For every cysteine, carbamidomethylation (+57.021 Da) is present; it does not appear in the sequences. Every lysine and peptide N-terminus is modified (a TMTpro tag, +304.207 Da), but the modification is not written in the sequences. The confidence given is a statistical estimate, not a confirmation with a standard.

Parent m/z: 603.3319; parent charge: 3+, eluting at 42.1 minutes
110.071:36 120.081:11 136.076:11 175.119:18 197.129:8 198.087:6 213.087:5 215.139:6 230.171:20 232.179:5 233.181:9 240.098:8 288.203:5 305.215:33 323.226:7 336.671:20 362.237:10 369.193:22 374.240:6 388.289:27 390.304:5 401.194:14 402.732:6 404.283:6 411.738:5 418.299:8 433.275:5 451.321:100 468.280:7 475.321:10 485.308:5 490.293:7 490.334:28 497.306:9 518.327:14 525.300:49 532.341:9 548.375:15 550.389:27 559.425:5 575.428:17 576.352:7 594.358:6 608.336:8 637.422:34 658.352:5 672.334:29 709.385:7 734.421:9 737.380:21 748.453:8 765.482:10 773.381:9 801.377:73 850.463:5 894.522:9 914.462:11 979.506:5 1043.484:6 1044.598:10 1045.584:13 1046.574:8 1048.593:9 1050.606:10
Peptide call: GYM[Oxidation]EIEQSVK
Match probability: 0.99
Matched intensity: 50% | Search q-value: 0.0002 | From protein: Keratinocyte-associated transmembrane protein 2 (KCT2, Q8NC54) | Species: Homo sapiens | Order taken from the database: none
What each peak is: y1 (451.321) | y2 (550.389) | y3 (637.422) | y4 (765.482) | y5 (894.522) | b1 (362.237) | b2 (525.300) | b3 (672.334) | b4 (801.377) | b5 (914.462) | y4-NH3 (748.453) | y4-H2O(2+) (374.240) | b3-CH4SO (608.336) | b4-CH4SO (737.380) | b5-CH4SO (850.463) | b6-CH4SO (979.506) | a2 (497.306) | a4 (773.381) | Y immonium (136.076) | intact tag (305.215)

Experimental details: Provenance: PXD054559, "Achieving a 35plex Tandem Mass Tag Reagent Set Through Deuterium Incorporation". Derived from Homo sapiens. The study extends TMTpro isobaric tagging to a 35-plex set by adding deuterium-containing reporter variants, normalising non-deuterated and deuterated channels as separate sub-plexes joined by a bridge channel. The approach was applied to compare protein expression between human cell lines and to a cysteine chemoproteomics experiment for compounds binding Pin1 cysteine-113. Sample conditions: material: cells. Protein digestion was performed with trypsin. The fragmentation method was HCD.